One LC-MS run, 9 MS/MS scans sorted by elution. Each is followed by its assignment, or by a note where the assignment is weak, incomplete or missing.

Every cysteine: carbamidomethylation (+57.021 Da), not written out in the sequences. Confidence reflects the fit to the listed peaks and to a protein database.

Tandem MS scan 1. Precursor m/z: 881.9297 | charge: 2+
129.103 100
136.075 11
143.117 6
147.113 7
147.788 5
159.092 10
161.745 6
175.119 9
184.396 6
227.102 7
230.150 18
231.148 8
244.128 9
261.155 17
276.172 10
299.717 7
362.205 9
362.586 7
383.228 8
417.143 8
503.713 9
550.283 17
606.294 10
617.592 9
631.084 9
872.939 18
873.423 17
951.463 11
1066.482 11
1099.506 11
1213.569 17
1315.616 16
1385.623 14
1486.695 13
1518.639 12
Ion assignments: 261.155 = y2, 362.205 = y3, 550.283 = y5, 951.463 = y9, 1066.482 = y10, 1213.569 = y11, 1385.623 = y13, 1486.695 = y14, 276.172 = b2, 244.128 = y2-NH3, 159.092 = immonium W
ID: KFTATFDGSAWSTTKN as its M+1 isotope
Estimated confidence: 0.99
Monoisotopic mass: 1760.8370 Da; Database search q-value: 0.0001; Species: Anaerostipes caccae

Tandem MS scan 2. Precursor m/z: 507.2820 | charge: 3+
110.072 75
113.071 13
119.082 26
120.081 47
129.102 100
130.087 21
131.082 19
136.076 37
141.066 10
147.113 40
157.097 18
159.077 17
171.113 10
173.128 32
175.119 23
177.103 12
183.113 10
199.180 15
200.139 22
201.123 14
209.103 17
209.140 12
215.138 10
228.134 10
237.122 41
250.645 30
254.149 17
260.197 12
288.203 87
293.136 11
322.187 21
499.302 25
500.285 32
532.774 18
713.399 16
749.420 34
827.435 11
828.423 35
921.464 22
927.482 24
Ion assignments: 175.119 = y1, 288.203 = y2, 500.285 = y4, 250.645 = y4 2+, 713.399 = y7, 828.423 = y8, 927.482 = y9, 532.774 = y10 2+, 159.077 = b2, 921.464 = b10, 141.066 = b2-H2O, 254.149 = b3-H2O, 131.082 = a2, 129.102 = int(GV-CO), 157.097 = int(GV), 209.103 = int(AH), 215.138 = int(TI), 322.187 = int(LAH), 110.072 = immonium H
ID: GTILAHVDGGVPN(+0.98)LR
Estimated confidence: 0.99
Monoisotopic mass: 1518.8154 Da; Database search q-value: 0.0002; Species: Anaerostipes caccae

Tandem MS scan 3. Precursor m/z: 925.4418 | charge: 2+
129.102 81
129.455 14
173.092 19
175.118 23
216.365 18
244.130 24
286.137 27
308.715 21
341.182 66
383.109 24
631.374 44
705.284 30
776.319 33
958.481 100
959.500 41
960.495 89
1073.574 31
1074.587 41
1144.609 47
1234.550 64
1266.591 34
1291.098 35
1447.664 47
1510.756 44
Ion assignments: 175.118 = y1, 960.495 = y9, 1073.574 = y10, 1144.609 = y11, 705.284 = b6, 776.319 = b7, 1074.587 = y10 isotope
ID: M(+15.99)VEEAEALGAEAVVCVR as its M+1 isotope
Estimated confidence: 0.60

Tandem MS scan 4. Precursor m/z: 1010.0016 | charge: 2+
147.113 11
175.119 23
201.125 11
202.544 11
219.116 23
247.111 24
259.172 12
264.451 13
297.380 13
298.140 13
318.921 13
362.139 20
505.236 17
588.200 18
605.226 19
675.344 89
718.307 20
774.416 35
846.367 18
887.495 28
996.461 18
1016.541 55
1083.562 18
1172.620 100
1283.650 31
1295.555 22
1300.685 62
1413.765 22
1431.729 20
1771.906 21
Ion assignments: 175.119 = y1, 505.236 = y4, 675.344 = y6, 774.416 = y7, 887.495 = y8, 1016.541 = y9, 1172.620 = y11, 1300.685 = y12, 1413.765 = y13, 247.111 = b2, 362.139 = b3, 605.226 = b5, 718.307 = b6, 846.367 = b7, 1283.650 = y12-NH3, 298.140 = b3-CH4SO, 588.200 = b5-NH3, 219.116 = a2
ID: M(+15.99)VDENIQGVELVGINTDR as its M+1 isotope
Estimated confidence: 0.99
Monoisotopic mass: 2016.9786 Da; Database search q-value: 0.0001; Species: Anaerostipes caccae

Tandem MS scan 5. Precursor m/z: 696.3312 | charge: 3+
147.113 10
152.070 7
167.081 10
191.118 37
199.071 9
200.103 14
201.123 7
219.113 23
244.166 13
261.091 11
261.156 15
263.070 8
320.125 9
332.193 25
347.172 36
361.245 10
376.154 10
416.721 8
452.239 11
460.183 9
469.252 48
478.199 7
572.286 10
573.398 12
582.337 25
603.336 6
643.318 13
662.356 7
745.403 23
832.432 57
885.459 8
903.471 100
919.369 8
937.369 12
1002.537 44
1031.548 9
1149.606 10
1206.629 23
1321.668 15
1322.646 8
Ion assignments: 147.113 = y1, 261.156 = y3, 332.193 = y4, 469.252 = y5, 582.337 = y6, 745.403 = y7, 832.432 = y8, 416.721 = y8 2+, 903.471 = y9, 452.239 = y9 2+, 1002.537 = y10, 1149.606 = y11, 1206.629 = y12, 219.113 = b2, 347.172 = b3, 937.369 = b9, 885.459 = y9-H2O, 919.369 = b9-H2O, 191.118 = a2, 200.103 = int(AQ), 261.091 = int(ME), 320.125 = int(DGF)
ID: FAQMESADGFVASYIHAGGK as its M+1 isotope
Estimated confidence: 0.99
Monoisotopic mass: 2084.9626 Da; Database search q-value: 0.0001; Species: Anaerostipes caccae

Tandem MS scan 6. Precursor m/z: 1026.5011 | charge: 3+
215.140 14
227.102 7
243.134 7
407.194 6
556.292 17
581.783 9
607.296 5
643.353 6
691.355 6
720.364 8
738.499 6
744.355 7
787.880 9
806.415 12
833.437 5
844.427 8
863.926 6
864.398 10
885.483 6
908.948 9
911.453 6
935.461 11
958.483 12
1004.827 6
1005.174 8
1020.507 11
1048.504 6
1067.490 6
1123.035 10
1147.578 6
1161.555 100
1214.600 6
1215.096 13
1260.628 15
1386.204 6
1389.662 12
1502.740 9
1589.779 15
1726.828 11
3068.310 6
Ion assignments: 643.353 = y7, 806.415 = y8, 935.461 = y9, 1161.555 = y11, 1260.628 = y12, 1389.662 = y13, 1502.740 = y14, 1589.779 = y15, 1726.828 = y16, 863.926 = y16 2+, 1214.600 = y22 2+, 243.134 = b2, 720.364 = b6, 833.437 = b7, 744.355 = b12 2+, 787.880 = b13 2+, 844.427 = b14 2+, 908.948 = b15 2+, 958.483 = b16 2+, 911.453 = y17-H2O 2+, 215.140 = a2, 1020.507 = precursor-NH3 3+, 227.102 = int(PE), 407.194 = int(YDK), 1215.096 = y22 2+ isotope
ID: EIYDKAIEM(+15.99)QLHSLEVPEEYGGPGLSR as its M+1 isotope
Estimated confidence: 0.98
Monoisotopic mass: 3075.4859 Da; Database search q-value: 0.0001; Species: Anaerostipes caccae

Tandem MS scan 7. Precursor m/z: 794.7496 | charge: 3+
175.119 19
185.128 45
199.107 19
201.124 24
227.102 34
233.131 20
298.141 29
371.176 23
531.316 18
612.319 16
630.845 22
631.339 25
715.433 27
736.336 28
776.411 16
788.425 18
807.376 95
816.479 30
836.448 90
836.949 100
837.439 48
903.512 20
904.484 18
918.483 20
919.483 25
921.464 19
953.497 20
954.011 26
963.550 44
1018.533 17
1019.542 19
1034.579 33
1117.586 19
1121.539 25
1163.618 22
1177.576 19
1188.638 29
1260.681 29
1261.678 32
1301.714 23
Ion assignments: 531.316 = y5, 715.433 = y7, 816.479 = y8, 963.550 = y9, 1034.579 = y10, 1163.618 = y11, 1260.681 = y12, 630.845 = y12 2+, 953.497 = y18 2+, 736.336 = b6, 807.376 = b7, 1121.539 = b10, 201.124 = y2-NH3, 298.141 = int(PEA), 1261.678 = y12 isotope
ID: KM(+15.99)LSEMAISNPEAFTALVDVAK as its M+1 isotope
Estimated confidence: 0.60
Next best: KMLSEM(+15.99)AISNPEAFTALVDVAK as its M+1 isotope - 0.30
The site of the modification is ambiguous.
Species: Anaerostipes caccae

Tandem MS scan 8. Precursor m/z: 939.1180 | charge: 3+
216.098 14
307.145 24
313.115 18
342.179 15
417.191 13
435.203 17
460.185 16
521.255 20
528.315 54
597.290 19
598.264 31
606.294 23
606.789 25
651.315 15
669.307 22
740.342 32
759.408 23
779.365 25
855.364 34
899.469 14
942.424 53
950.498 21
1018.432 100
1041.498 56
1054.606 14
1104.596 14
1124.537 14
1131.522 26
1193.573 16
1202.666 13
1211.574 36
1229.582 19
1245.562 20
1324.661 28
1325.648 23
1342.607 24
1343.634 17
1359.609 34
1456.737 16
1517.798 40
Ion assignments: 307.145 = y2, 435.203 = y3, 598.264 = y4, 669.307 = y5, 740.342 = y6, 855.364 = y7, 1018.432 = y8, 1131.522 = y9, 1245.562 = y10, 1359.609 = y11, 651.315 = b6, 779.365 = b7, 942.424 = b8, 1041.498 = b9, 521.255 = b9 2+, 1229.582 = b11, 417.191 = y3-H2O, 1124.537 = b10-H2O, 1211.574 = b11-H2O, 606.294 = b11-H2O 2+, 606.789 = b11-NH3 2+, 1324.661 = b12-H2O, 1325.648 = b12-NH3, 342.179 = int(INN)
ID: AALEHEQYVTSLINNIYDAAYQCK as its M+1 isotope
Estimated confidence: 0.50

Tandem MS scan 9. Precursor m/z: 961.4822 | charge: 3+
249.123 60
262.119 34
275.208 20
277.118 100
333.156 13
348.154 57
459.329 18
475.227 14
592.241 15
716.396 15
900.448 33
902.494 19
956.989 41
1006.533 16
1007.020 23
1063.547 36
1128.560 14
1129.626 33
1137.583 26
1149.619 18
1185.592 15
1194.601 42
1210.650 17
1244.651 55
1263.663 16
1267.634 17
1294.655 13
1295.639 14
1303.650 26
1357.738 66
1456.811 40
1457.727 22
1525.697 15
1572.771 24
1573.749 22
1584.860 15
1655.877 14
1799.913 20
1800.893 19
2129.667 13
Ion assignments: 275.208 = y2, 459.329 = y4, 1149.619 = y10, 1263.663 = y11, 1457.727 = y13, 1572.771 = y14, 1799.913 = y16, 900.448 = y16 2+, 956.989 = y17 2+, 1006.533 = y18 2+, 1063.547 = y19 2+, 1267.634 = y22 2+, 277.118 = b2, 348.154 = b3, 1128.560 = y20-NH3 2+, 1185.592 = y21-NH3 2+, 1294.655 = y23-NH3 2+, 592.241 = b5-NH3, 249.123 = a2, 262.119 = int(FN), 333.156 = int(AFN), 475.227 = int(NFNV)
ID: FEAFNFNVINIDGHNFDEIADALKK as its M+1 isotope
Estimated confidence: 0.85
Next best: FEAFNFN(+0.98)VINIDGHNFDEIADALKK - 0.05; FEAFN(+0.98)FNVINIDGHNFDEIADALKK - 0.05
Deamidation and a 13C precursor both add about 1 Da.
Monoisotopic mass: 2880.4083 Da; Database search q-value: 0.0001; Species: Anaerostipes caccae

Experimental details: The study covers Anaerostipes caccae and Pseudoramibacter alactolyticus. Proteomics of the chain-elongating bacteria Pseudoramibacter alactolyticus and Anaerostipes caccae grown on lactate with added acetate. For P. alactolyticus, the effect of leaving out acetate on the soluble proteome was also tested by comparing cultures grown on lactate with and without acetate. Sample details: material: cells; time: mid-exponential phase. Protease: trypsin. Data were collected with HCD fragmentation on Q Exactive.